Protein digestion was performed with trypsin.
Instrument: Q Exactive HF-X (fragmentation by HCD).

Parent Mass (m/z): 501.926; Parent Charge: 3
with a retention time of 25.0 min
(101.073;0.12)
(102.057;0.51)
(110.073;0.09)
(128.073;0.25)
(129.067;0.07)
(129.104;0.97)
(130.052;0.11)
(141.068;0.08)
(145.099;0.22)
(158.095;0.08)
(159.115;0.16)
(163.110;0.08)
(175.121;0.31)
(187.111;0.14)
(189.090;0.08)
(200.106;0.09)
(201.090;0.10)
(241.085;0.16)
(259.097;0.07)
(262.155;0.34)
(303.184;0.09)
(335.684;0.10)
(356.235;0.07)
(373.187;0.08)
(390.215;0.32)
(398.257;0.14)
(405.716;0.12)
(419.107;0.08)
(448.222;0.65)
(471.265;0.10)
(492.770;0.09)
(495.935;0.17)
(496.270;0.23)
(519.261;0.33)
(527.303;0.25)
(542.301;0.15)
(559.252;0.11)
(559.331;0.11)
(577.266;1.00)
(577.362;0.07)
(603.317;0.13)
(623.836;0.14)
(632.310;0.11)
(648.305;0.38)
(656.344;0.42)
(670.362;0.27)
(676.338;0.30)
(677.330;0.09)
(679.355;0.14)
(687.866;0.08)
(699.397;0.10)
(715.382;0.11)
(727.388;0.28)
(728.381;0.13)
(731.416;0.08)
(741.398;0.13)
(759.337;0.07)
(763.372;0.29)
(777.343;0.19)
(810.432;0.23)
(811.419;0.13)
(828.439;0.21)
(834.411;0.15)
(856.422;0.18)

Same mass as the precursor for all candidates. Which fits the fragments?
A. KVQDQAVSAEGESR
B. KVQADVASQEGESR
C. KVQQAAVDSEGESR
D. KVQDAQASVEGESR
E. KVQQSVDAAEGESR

D

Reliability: very high, 99%
Fragment annotation: 175.12 y1, 262.16 y2, 448.22 y4, 577.27 y5, 676.34 y6, 763.37 y7, 834.41 y8, 356.24 b3, 471.27 b4, 542.30 b5, 670.36 b6, 335.68 b6^2+, 741.40 b7, 828.44 b8, 158.10 y1-NH3, 373.19 y3-H2O, 559.25 y5-H2O, 405.72 b8-H2O^2+, 101.07 Q immonium, 102.06 E immonium